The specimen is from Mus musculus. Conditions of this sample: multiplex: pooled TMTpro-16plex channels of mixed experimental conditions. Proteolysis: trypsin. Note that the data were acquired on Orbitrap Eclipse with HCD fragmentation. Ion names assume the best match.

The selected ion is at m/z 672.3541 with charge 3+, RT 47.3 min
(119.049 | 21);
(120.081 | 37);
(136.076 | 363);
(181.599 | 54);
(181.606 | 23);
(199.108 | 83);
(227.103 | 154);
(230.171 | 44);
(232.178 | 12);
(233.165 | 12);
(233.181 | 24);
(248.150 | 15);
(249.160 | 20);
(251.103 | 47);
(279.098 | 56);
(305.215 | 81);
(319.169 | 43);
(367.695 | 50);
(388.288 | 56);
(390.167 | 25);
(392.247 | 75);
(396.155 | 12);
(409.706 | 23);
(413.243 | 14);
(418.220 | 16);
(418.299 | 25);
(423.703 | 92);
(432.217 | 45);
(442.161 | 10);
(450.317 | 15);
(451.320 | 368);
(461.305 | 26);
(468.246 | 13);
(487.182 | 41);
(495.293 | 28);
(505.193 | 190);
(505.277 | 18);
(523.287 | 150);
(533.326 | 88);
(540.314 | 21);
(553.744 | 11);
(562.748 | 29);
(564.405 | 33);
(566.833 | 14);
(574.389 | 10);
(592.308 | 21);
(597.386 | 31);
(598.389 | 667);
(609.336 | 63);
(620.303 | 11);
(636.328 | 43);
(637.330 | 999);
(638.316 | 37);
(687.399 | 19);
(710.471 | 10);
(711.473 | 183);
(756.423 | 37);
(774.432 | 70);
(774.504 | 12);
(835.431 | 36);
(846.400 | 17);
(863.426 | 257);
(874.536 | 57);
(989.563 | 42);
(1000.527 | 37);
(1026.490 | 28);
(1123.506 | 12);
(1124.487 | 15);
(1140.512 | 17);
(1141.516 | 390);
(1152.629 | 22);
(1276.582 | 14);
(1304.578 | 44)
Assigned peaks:
451.32	y1
598.39	y2
711.47	y3
874.54	y4
989.56	y5
1152.63	y6
392.25	b1
523.29	b2
637.33	b3
863.43	b5
1026.49	b6
1141.52	b7
1304.58	b8
505.28	b2-H2O
620.30	b3-NH3
846.40	b5-NH3
1123.51	b7-H2O
1124.49	b7-NH3
609.34	a3
835.43	a5
1276.58	a8
199.11	int PE-CO
227.10	int PE
251.10	int YD-CO
279.10	int YD
390.17	int PEY
442.16	int YDY
505.19	int PEYD
120.08	imm F
136.08	imm Y
305.22	tag ion
Peptide call: [TMTpro]-SMNPEYDYLFK[TMTpro] [almost certain, 99%]
Share of listed intensity explained: 78%
From protein: Ras-related protein Rab-1A (Rab1a, P62821)
Protein positions: 3-13
Protein's organism: Mus musculus
Neutral mass: 2014.040 Da
Peptide ends: one end was not made by the enzyme
Stretches of unproven order: P4-E5